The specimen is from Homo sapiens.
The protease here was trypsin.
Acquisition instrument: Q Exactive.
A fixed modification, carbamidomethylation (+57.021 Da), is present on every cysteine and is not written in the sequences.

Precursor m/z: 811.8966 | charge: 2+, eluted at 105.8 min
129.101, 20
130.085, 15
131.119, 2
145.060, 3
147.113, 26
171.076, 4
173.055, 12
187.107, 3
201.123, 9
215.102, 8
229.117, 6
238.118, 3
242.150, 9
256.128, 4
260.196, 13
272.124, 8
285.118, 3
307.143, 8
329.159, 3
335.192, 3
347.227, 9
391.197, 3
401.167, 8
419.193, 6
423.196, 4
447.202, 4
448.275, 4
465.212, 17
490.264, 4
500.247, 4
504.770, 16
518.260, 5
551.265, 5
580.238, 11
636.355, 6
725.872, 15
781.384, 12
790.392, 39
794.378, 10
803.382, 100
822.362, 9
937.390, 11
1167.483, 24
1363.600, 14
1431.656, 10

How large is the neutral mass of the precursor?
1621.779 Da; that is (m/z − 1.00728) times 2.

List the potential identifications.
[+43.0058]-EVEVDRSETSTSLK
Probability correct: 90%

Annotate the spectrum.
803.38 is prec-NH3 2+, 147.11 is y_1, 129.10 is y_1-H2O, 504.77 is y_9 2+, 725.87 is y_13 2+, 130.09 is y_1-NH3, 1363.60 is b_12, 260.20 is y_2, 173.06 is b_1, 201.12 is SL internal, 347.23 is y_3, 401.17 is b_3, 272.12 is b_2, 215.10 is VD internal, 229.12 is VE internal, 636.36 is y_6, 448.28 is y_4, 500.25 is EVDR internal, 187.11 is VD-CO internal, 145.06 is a_1

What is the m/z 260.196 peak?
The annotation at m/z 260.196 is y_2, which stands for the last 2 residues (LK), charge 1+.

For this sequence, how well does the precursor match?
Against the calculated m/z of 811.8970, the error is -0.5 ppm.